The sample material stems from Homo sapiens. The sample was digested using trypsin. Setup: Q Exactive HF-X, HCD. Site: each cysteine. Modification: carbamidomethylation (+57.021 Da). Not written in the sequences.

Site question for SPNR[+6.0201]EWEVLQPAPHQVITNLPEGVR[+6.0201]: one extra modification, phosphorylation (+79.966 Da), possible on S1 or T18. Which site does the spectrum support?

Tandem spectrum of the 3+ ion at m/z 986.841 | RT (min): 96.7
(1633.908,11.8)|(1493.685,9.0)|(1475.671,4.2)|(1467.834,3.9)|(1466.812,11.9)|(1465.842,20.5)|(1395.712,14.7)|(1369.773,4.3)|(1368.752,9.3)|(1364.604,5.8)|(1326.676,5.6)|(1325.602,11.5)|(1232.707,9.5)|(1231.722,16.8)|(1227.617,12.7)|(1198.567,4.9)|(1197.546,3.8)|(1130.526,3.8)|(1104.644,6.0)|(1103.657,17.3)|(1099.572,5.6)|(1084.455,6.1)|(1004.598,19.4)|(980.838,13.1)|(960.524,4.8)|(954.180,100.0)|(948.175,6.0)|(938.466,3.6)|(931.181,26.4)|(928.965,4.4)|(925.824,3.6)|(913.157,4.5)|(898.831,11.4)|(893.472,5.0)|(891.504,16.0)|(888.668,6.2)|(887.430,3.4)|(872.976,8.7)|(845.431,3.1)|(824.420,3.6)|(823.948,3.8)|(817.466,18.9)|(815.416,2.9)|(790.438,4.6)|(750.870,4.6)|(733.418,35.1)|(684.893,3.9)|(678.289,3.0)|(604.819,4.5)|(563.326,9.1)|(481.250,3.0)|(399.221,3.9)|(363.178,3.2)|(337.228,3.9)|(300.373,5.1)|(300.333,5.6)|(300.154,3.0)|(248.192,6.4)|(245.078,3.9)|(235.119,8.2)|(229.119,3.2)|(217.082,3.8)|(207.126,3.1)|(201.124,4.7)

Site: S1. Peptide: S[+79.9663]PNR[+6.0201]EWEVLQPAPHQVITNLPEGVR[+6.0201]. The ion evidence from y13++ at 733.418, y9 at 1004.598 and y13 at 1465.842 matches a modified S1 and not a modification on T18.

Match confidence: 99%
Interpreted peaks: 201.12 -> internal-EV-CO; 207.13 -> internal-PH-CO; 229.12 -> internal-EV; 235.12 -> internal-PH; 337.23 -> y3; 363.18 -> internal-PHQ; 563.33 -> y5; 684.89 -> y12++; 733.42 -> y13++; 790.44 -> y7; 815.42 -> b14-H3PO4++; 817.47 -> y15++; 872.98 -> y16-NH3++; 891.50 -> y8; 898.83 -> y23+++; 928.97 -> b16-H3PO4++; 931.18 -> y24+++; 954.18 -> precursor-H3PO4+++; 980.84 -> precursor-H2O+++; 1004.60 -> y9; 1084.46 -> b8; 1099.57 -> b9-H3PO4; 1103.66 -> y10; 1197.55 -> b9; 1227.62 -> b10-H3PO4; 1231.72 -> y11; 1325.60 -> b10; 1368.75 -> y12; 1395.71 -> b12-H3PO4; 1465.84 -> y13; 1475.67 -> b12-H2O; 1493.69 -> b12; 1633.91 -> y15